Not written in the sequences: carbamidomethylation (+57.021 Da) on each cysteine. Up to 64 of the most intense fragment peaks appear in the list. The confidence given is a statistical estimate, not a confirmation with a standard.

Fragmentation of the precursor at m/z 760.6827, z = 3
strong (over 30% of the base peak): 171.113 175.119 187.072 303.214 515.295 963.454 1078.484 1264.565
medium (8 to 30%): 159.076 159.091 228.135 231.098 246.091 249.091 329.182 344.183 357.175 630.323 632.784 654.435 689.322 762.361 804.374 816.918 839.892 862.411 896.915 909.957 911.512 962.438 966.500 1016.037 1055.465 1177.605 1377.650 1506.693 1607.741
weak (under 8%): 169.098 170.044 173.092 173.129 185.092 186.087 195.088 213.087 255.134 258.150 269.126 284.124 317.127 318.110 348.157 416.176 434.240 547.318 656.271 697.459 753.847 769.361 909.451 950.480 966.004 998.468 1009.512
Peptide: GLGEMNATELWDTTMDPDKR
Estimated probability: 99%
Competing matches: -
Modified residues: none | Molecular formula: C95H150N26O35S2 | Calculated mass: 2279.0198 Da | Mass error: +2.8 ppm | Intensity explained: 78% | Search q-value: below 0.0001
Annotated peaks:
int GE-CO 159.076
imm(W) 159.091
b2 171.113
int AT 173.092
y1 175.119
int DP-CO 185.092
int NA 186.087
int GE 187.072
int DP 213.087
b3 228.135
int TE 231.098
int MN 246.091
y4 2+ 258.150
y2 303.214
int MNA 317.127
int GEM 318.110
a4 329.182
int TEL 344.183
b4 357.175
int NATE 416.176
y4 515.295
y5 630.323
y10 2+ 632.784
b7-NH3 656.271
y11 2+ 689.322
y12 2+ 753.847
y13 2+ 804.374
y14 2+ 839.892
y7 862.411
y15 2+ 896.915
y16 2+ 962.438
y8 963.454
b10-H2O 998.468
y18 2+ 1055.465
y9 1078.484
y10 1264.565
y11 1377.650
y12 1506.693
y13 1607.741

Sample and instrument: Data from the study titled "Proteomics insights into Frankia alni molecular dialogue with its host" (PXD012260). The sample under study is from Frankia alni ACN14a. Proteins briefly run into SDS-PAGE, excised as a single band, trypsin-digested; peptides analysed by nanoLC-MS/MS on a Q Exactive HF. Sample conditions: strain: ACN14a. Cleaved with trypsin.